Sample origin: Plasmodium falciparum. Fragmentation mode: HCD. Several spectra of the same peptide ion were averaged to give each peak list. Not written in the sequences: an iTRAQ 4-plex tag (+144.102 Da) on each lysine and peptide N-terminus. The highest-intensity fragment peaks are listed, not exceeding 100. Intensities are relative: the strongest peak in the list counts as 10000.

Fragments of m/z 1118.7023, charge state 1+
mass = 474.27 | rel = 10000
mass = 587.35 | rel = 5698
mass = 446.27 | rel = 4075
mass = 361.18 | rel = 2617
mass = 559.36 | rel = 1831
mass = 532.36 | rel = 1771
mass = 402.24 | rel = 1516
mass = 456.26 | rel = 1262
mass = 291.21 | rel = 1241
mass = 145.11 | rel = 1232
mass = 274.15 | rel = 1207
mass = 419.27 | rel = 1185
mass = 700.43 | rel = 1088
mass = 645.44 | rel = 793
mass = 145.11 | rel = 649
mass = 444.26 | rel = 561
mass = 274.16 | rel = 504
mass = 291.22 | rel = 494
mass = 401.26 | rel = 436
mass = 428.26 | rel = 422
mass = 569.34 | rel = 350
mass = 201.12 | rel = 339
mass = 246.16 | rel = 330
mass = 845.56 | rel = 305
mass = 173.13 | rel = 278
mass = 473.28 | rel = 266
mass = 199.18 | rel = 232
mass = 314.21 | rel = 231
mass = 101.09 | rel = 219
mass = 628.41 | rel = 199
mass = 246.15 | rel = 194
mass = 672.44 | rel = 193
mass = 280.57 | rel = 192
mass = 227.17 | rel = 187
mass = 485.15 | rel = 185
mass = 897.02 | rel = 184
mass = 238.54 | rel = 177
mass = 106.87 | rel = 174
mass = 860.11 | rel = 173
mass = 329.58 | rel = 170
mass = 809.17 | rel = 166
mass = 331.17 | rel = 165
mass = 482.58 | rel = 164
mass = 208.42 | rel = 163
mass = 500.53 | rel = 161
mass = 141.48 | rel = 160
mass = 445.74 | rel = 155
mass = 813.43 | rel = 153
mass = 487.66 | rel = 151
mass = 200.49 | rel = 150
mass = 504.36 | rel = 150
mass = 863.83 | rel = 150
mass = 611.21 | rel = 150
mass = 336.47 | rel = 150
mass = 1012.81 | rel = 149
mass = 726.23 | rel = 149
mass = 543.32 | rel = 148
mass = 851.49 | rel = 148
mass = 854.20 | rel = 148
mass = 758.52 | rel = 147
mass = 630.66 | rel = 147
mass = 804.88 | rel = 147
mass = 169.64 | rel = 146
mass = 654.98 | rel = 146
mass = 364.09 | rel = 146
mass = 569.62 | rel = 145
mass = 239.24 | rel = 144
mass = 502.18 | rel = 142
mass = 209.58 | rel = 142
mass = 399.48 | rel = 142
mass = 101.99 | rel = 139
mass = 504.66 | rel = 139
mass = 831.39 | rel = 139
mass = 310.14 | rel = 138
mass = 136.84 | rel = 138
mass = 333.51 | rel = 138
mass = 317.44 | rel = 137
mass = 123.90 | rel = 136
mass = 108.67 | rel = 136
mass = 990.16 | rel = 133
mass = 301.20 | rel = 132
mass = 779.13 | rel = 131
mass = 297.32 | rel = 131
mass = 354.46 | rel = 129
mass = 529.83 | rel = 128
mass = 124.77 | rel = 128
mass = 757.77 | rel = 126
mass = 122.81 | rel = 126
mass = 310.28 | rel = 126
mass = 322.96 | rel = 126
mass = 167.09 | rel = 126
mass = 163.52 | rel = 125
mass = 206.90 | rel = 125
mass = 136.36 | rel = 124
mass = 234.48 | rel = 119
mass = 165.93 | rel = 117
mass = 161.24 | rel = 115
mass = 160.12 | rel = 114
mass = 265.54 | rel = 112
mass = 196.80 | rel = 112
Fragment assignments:
- y1+, 291.21
- y2+, 419.27
- y3+, 532.36
- y4+, 645.44
- y5+, 758.52
- y6+, 845.56
- b1+, 274.15
- b2+, 361.18
- b3+, 474.27
- b4+, 587.35
- b5+, 700.43
- y2-H2O+, 401.26
- y4-NH3+, 628.41
- b4-H2O+, 569.34
- a1+, 246.16
- a3+, 446.27
- a4+, 559.36
- a5+, 672.44
- SL-CO internal, 173.13
- LL-CO internal, 199.18
- SL internal, 201.12
- LL internal, 227.17
- SLL internal, 314.21
- intact tag, 145.11
Candidate peptides:
1. ESLLLQK: 99%
Mods: only the fixed ones | Formula: C45[13C]6H91N11[15N]2O14